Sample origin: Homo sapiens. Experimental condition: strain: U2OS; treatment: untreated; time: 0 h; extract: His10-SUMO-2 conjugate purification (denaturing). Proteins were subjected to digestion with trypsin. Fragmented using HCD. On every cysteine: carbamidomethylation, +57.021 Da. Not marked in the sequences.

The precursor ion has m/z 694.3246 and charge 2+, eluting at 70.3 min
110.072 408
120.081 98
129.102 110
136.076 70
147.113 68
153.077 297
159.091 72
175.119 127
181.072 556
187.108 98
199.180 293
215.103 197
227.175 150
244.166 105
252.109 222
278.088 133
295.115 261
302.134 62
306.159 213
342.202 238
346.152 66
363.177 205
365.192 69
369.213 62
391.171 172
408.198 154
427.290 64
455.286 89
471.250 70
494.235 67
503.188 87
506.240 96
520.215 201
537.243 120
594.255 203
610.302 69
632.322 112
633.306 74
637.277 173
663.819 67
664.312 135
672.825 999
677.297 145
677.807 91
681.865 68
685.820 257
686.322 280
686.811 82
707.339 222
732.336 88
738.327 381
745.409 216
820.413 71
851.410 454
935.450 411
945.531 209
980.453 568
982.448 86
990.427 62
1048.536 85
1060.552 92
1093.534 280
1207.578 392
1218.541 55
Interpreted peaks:
  980.45 y8
  181.07 b1
  851.41 y7
  110.07 Imm-H
  1207.58 y10
  738.33 y6
  153.08 a1
  1093.53 y9
  295.12 b2
  306.16 y2
  520.22 b4-NH3
  637.28 y5
  391.17 b3-NH3
  408.20 b3
  278.09 b2-NH3
  175.12 y1
  537.24 b4
  506.24 y4
Leading candidate: [+43.0058]-HNLELTMAEMR, very strong, 99%
Modified residues: carbamylation on the N-terminus
Calculated monoisotopic mass: 1386.6384 Da
Precursor error: -2.7 ppm
Matched intensity: 43%
Bond coverage: 9 of 10
Species: Homo sapiens
Observed mass: 1386.635 Da